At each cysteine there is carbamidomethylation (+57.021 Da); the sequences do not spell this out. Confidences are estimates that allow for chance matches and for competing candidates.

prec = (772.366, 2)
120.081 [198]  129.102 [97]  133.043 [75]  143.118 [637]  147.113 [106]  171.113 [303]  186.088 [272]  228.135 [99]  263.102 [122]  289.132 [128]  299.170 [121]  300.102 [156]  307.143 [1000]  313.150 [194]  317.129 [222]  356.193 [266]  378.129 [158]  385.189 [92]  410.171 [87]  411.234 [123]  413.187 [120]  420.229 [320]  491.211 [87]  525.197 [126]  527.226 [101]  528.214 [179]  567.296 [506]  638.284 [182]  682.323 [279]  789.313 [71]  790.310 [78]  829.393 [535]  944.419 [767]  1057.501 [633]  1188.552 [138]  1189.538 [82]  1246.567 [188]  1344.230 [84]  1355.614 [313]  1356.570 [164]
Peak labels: {"147.113": "y1", "307.143": "y2", "420.229": "y3", "567.296": "y4", "682.323": "y5", "829.393": "y6", "944.419": "y7", "1057.501": "y8", "1188.552": "y9", "171.113": "b2", "299.170": "b3", "356.193": "b4", "129.102": "y1-H2O", "289.132": "y2-H2O", "1355.614": "y11-H2O", "143.118": "a2", "186.088": "internal-QG", "228.135": "internal-VQ", "263.102": "internal-DF", "317.129": "internal-QGM", "378.129": "internal-DFD", "410.171": "internal-FDF", "491.211": "internal-LDFD", "525.197": "internal-DFDF", "120.081": "imm. F", "133.043": "imm. C(cam)"}
Best candidate: AVQGMLDFDFICK
Probability correct: 99%
Elemental formula: C69H106N16O20S2 | Bond coverage: 11 of 12 | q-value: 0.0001 | From protein: ATP citrate synthase (BJF96_g365, A0A2J8D2Y1) | Taxon: Verticillium dahliae | Neutral mass: 1542.717 Da | Stretches of unproven order: A1-V2

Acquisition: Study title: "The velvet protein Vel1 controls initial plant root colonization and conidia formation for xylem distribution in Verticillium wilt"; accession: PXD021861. Biological source: Verticillium dahliae JR2. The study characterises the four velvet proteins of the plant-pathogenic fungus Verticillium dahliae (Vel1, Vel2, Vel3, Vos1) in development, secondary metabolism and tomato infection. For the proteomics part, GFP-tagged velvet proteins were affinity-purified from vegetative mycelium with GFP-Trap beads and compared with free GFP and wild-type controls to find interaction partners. Mycelium grown 72 h in potato dextrose medium; lysate GFP-Trap pull-down, glycine elution, chloroform-methanol precipitation, RapiGest, trypsin digestion, StageTip cleanup; nanoLC on PepMap C18 50 cm column, Q Exactive HF, HCD, label-free quantification. Conditions of this sample: strain: JR2; material: mycelium; medium: potato dextrose medium; time: 72 h growth; extract: GFP-Trap affinity pull-down. Digested with trypsin. The measurements were made on Q Exactive HF. Fragments with a clear isotope pattern were recalculated as singly charged ions.